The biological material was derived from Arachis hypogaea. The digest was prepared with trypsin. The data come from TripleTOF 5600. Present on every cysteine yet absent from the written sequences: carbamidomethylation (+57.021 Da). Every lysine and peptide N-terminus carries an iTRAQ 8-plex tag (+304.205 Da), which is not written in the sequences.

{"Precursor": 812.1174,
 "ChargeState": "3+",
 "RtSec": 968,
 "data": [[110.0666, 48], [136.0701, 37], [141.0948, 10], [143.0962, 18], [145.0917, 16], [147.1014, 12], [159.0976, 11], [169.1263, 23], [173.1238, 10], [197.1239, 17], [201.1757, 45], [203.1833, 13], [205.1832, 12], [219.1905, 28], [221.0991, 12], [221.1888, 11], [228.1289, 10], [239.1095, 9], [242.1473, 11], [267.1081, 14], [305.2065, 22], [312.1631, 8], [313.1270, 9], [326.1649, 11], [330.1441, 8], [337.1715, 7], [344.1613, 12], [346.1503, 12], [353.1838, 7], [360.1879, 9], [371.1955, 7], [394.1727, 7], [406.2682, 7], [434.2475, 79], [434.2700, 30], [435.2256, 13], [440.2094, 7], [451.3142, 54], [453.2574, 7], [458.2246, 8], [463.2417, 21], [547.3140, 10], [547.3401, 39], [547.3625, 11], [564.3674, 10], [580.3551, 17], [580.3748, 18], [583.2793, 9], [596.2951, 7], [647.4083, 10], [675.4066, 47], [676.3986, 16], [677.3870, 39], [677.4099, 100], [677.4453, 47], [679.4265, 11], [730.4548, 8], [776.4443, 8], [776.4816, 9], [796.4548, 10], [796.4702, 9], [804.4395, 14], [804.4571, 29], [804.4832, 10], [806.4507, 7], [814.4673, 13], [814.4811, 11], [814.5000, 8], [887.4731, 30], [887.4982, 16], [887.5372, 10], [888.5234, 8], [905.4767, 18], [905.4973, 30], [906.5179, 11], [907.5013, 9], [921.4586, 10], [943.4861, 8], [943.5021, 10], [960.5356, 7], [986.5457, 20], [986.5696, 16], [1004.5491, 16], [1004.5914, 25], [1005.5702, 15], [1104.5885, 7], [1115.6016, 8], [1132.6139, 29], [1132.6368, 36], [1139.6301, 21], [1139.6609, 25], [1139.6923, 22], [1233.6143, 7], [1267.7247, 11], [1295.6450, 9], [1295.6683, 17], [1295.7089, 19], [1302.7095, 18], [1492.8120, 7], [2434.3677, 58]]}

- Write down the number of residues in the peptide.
  15 residues long.

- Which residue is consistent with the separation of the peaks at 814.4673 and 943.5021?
  Gap: 129.0348 | Match: glutamate (E) | Residue mass: 129.0426

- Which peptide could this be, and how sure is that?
  ELQETVQYPVEHPEK (0.99)

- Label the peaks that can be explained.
  y3: 677.4099
b1: 434.2475
y1: 451.3142
b3: 675.4066
b2: 547.3401
b5-H2O: 887.4731
b5: 905.4973
b7: 1132.6139
y7: 1139.6301
b6-H2O: 986.5457
y8: 1302.7095
b8: 1295.6683
y2: 580.3551
b6: 1004.5491
b4: 804.4395
y4: 814.4673
y4-H2O: 796.4548
y5: 943.5021
a3: 647.4083
YPV internal: 360.1879
b7-NH3: 1115.6016
QETV internal: 458.2246
a4: 776.4443
a1: 406.2682